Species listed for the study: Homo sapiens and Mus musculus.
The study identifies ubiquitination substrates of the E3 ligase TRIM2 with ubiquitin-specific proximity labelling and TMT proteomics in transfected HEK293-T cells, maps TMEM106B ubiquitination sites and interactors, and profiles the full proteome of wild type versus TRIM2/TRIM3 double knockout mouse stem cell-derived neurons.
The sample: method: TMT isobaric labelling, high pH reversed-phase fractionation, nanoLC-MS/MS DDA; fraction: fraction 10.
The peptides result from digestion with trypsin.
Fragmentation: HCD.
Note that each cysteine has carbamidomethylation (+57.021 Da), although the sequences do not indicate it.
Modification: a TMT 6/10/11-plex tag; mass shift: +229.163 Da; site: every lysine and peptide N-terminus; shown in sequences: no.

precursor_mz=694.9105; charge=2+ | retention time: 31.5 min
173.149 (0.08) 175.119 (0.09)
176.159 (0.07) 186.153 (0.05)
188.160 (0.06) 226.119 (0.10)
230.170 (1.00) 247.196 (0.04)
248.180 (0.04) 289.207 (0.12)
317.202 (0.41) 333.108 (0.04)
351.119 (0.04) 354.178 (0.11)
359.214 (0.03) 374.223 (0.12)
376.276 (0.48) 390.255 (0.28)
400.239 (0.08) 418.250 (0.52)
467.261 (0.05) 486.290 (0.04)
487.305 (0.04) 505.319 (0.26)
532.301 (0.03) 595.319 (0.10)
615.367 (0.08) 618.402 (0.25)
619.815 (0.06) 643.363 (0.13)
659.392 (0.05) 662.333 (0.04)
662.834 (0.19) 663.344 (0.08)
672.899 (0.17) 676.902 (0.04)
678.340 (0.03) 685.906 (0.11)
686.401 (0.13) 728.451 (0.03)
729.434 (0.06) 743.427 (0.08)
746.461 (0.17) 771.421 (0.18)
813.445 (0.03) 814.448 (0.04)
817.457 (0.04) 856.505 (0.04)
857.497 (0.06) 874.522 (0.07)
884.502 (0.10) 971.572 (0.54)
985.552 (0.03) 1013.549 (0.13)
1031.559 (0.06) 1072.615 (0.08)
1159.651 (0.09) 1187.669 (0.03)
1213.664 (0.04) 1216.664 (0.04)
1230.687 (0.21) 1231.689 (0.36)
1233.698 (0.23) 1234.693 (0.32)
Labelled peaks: [(376.276, "y1"), (505.319, "y2"), (659.392, "y4"), (971.572, "y7"), (486.290, "y7++"), (1072.615, "y8"), (317.202, "b1"), (418.250, "b2"), (884.502, "b7"), (1013.549, "b8"), (487.305, "y2-H2O"), (400.239, "b2-H2O"), (289.207, "a1"), (390.255, "a2"), (856.505, "a7"), (985.552, "a8"), (685.906, "parent-H2O++"), (686.401, "parent-NH3++"), (230.170, "whole tag")]
Candidates, best first:
  STNVVGPEK	probable
Modifications: only the fixed ones | Formula: C55[13C]8H107N13[15N]2O19 | Monoisotopic mass: 1387.8077 Da | Bond coverage: 5 of 8 | Organism: Mus musculus | Neutral mass: 1387.806 Da